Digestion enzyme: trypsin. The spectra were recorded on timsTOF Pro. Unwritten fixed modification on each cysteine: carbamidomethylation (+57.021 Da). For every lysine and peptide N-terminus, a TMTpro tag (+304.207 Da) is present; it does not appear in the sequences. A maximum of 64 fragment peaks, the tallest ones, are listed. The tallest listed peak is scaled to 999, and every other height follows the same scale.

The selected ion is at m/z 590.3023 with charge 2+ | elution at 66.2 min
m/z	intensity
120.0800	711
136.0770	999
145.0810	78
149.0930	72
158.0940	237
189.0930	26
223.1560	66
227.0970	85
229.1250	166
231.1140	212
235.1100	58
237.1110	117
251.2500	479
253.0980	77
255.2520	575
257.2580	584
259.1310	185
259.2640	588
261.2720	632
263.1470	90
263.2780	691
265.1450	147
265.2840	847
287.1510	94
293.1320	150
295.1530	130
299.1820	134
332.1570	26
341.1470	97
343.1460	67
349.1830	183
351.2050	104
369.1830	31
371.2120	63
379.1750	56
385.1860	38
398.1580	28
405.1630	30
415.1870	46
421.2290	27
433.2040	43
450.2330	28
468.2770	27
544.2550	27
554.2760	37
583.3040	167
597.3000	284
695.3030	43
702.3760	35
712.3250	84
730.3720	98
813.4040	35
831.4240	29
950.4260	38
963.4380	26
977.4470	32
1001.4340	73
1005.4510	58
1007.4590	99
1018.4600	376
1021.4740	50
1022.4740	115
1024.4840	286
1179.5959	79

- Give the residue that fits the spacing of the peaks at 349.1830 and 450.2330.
  A gap of 101.0500 fits threonine (T), residue mass 101.0477.

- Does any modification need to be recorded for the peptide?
  None.

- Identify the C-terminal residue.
  Arginine, symbol R.

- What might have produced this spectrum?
  YDFTSSR
Conf.: 0.95

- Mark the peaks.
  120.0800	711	immonium F
136.0770	999	immonium Y
145.0810	78	?
149.0930	72	?
158.0940	237	y1-NH3
189.0930	26	?
223.1560	66	?
227.0970	85	?
229.1250	166	?
231.1140	212	?
235.1100	58	?
237.1110	117	?
251.2500	479	?
253.0980	77	?
255.2520	575	?
257.2580	584	?
259.1310	185	?
259.2640	588	?
261.2720	632	?
263.1470	90	?
263.2780	691	?
265.1450	147	?
265.2840	847	?
287.1510	94	?
293.1320	150	?
295.1530	130	?
299.1820	134	?
332.1570	26	y3-NH3
341.1470	97	?
343.1460	67	?
349.1830	183	y3
351.2050	104	?
369.1830	31	?
371.2120	63	?
379.1750	56	?
385.1860	38	?
398.1580	28	?
405.1630	30	?
415.1870	46	?
421.2290	27	?
433.2040	43	y4-NH3
450.2330	28	y4
468.2770	27	b1
544.2550	27	?
554.2760	37	?
583.3040	167	b2
597.3000	284	y5
695.3030	43	y6-NH3
702.3760	35	a3
712.3250	84	y6
730.3720	98	b3
813.4040	35	b4-H2O
831.4240	29	b4
950.4260	38	?
963.4380	26	?
977.4470	32	?
1001.4340	73	?
1005.4510	58	?
1007.4590	99	?
1018.4600	376	?
1021.4740	50	?
1022.4740	115	?
1024.4840	286	?
1179.5959	79	precursor